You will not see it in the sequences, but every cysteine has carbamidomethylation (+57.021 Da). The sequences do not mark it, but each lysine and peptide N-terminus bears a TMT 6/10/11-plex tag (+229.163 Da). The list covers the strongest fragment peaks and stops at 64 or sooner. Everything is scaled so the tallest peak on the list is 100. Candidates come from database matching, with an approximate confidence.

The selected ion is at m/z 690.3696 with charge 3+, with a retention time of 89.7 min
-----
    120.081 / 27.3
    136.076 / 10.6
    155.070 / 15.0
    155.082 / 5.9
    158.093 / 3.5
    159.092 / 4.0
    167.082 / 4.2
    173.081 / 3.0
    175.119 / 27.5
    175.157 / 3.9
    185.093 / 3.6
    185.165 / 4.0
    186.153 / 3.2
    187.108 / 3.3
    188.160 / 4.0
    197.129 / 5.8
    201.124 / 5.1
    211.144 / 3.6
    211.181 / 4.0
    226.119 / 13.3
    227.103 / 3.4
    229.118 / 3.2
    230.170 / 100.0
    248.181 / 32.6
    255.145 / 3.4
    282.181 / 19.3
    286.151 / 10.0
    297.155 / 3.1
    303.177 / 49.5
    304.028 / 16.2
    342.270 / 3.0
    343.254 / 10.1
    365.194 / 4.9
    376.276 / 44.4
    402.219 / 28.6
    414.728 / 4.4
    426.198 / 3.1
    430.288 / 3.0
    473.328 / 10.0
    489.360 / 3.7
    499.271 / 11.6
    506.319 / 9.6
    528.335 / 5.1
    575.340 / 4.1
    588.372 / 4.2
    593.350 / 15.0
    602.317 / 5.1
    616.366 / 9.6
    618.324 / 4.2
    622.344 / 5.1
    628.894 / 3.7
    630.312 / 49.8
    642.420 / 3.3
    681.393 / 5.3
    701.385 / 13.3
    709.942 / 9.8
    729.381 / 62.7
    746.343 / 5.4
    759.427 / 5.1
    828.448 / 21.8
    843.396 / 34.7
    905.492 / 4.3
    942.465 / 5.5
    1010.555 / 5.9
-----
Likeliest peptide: GDPMVVLSVVPGAAEDQR (confidence 0.99)
Molecular formula: C86[13C]4H150N23[15N]O29S
Backbone bonds with an ion: 10 of 17
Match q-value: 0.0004
From protein: Thioredoxin domain-containing protein 15 (Txndc15, Q6P6J9)
Residues: 74-91
Neutral mass: 2068.087 Da
Residues the ladder does not order: G1-D2, L7-V9, G12-D16
Interpreted peaks:
230.170 cleaved tag
729.381 b5
630.312 b4
303.177 y2
843.396 y8
402.219 b2
175.119 y1
828.448 b6
701.385 a5
226.119 PGA internal
499.271 b3
286.151 y2-NH3
1010.555 b8-H2O
942.465 y9
746.343 y7
602.317 a4
158.093 y1-NH3
426.198 PGAAE internal
297.155 PGAA internal

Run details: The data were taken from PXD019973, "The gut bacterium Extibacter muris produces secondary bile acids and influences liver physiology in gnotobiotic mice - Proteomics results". The sample is from Mus musculus. Sample conditions: material: liver. Protease for the digest: trypsin. Measurements were performed with Q Exactive HF as the instrument.